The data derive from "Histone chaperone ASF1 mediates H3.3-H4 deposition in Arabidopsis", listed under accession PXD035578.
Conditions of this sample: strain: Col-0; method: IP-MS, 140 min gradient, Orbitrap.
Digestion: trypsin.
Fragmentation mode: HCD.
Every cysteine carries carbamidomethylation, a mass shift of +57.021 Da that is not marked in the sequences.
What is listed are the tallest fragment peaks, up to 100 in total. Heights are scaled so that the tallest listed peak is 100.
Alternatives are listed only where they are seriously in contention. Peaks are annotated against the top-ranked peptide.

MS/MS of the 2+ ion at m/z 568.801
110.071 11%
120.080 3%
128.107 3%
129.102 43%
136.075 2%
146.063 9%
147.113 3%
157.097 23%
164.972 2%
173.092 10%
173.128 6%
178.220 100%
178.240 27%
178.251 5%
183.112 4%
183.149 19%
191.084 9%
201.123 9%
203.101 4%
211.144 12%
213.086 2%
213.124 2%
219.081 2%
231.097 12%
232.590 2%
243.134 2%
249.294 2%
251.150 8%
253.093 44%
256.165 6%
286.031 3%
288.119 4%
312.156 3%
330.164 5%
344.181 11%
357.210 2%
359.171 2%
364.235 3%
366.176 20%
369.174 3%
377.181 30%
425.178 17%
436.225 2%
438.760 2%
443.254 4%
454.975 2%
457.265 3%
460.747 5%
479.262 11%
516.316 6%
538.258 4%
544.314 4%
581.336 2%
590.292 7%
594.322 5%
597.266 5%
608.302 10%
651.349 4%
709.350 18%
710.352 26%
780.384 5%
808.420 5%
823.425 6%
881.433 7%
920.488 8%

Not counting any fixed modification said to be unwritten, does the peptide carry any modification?
No reportable modification.

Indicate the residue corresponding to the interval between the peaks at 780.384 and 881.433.
The observed gap, 101.049, agrees with the residue mass of threonine (T), 101.048.

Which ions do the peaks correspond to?
ion	m/z
a2	129.102
b2	157.097
internal-IHD	366.176
y4	425.178
internal-TEI	344.181
internal-IIHD	479.262
imm H	110.071
y2	173.092
y8	881.433
b3	256.165
y7	780.384
internal-VTE	330.164
y3	288.119
y5	538.258
y6	651.349
internal-VTE-H2O	312.156
internal-IIH	364.235
internal-TEII	457.265
b6-H2O	581.336
b4	357.210

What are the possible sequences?
GVVTEIIHDPG
P(correct): 99%

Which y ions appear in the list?
y2, y3, y4, y5, y6, y7 and y8.

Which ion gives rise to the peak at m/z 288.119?
The peak at m/z 288.119 is the ion y3, which here means the last 3 residues (DPG), charge 1+.

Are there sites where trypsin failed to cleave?
No site was missed.

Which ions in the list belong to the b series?
b2, b3 and b4.